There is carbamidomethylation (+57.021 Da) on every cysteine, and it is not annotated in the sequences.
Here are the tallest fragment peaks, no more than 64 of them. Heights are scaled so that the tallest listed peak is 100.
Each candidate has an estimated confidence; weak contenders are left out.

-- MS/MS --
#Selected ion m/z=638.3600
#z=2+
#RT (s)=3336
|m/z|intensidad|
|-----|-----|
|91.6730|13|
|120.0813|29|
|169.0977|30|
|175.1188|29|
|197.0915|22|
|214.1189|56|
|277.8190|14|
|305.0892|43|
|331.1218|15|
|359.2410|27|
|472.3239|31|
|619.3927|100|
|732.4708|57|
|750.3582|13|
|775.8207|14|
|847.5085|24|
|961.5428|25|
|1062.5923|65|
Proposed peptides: {"VNTNDIFIALR": 0.99}
PTMs: none | Chemical formula: C57H94N16O17 | Backbone bonds with an ion: 8 of 10 | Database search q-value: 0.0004 | Protein's organism: Sordaria macrospora | Neutral mass: 1274.705 Da | Residues the ladder does not order: V1-N2, A9-L10
Matched peaks: imm(F) at 120.0813, y1 at 175.1188, b2-NH3 at 197.0915, b2 at 214.1189, TND internal at 331.1218, y3 at 359.2410, y4 at 472.3239, y5 at 619.3927, y6 at 732.4708, y7 at 847.5085, y8 at 961.5428, y9 at 1062.5923

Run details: Organism of origin: Sordaria macrospora. The sample: genotype: wild type; medium: SWG medium. Enzyme: trypsin. Acquired on Q Exactive HF with HCD.